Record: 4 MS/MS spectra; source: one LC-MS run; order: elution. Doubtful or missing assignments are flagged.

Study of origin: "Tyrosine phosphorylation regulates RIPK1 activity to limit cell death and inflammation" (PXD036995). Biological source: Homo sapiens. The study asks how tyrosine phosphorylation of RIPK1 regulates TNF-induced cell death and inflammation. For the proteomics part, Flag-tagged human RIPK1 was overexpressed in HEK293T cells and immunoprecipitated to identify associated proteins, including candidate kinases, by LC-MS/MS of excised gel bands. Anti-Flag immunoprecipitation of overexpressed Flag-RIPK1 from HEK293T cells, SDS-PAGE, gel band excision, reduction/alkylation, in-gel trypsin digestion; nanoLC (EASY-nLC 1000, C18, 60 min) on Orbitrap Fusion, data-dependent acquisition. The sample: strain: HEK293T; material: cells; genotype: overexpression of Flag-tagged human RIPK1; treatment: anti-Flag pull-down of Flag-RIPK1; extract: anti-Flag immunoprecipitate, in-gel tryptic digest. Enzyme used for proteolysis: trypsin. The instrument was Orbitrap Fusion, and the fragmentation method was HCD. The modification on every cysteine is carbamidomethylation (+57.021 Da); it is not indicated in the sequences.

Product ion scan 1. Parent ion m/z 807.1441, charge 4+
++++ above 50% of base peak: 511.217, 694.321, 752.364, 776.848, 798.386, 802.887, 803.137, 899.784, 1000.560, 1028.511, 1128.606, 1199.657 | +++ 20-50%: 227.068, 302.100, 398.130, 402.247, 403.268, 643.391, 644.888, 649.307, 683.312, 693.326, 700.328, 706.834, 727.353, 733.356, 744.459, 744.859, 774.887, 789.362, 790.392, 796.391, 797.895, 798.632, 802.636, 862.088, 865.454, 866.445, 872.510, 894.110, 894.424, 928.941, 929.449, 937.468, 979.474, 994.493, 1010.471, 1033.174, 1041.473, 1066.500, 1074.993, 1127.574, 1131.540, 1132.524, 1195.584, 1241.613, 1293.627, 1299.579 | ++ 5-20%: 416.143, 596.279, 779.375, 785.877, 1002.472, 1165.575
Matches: no reliable match
A peptide near this m/z would explain some peaks: EDGLAQQQTQLNLR/2 at m/z 807.42, with b(3) 302.100, y(3) 402.247, y(5) 643.391, y(8) 1000.560, y(9) 1128.606, y(10) 1199.657

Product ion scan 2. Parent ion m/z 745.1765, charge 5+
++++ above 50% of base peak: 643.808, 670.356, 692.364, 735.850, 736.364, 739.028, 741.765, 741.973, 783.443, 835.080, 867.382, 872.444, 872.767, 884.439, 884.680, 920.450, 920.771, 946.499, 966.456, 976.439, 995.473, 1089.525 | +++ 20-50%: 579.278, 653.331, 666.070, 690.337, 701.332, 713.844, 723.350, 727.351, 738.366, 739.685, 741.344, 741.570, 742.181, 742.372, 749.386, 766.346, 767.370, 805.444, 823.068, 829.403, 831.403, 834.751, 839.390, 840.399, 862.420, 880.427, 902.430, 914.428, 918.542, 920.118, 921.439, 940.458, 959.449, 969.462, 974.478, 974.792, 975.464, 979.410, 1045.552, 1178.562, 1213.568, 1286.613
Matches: not identified

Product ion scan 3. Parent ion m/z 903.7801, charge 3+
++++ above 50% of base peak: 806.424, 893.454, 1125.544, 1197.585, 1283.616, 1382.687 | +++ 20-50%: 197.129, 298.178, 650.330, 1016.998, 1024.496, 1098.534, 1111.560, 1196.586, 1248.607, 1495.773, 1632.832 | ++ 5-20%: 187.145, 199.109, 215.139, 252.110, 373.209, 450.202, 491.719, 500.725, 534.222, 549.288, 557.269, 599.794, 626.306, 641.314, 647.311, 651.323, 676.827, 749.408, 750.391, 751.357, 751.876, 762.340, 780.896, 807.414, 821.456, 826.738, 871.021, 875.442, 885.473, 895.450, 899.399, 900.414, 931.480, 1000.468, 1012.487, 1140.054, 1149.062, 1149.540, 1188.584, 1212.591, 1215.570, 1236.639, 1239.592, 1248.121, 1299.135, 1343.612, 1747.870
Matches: unassigned

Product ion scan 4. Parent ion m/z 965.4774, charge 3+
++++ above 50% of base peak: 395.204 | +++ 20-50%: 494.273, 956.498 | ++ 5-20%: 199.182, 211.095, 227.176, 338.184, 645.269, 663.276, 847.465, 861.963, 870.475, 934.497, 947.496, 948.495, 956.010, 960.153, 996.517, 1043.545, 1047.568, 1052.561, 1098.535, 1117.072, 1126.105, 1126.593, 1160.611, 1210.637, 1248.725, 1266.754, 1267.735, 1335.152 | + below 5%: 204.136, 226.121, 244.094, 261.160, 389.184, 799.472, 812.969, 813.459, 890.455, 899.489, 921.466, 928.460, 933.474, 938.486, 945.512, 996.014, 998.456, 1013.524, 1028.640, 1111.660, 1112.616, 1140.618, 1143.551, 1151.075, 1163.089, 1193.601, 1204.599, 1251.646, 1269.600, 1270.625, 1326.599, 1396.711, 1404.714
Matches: none found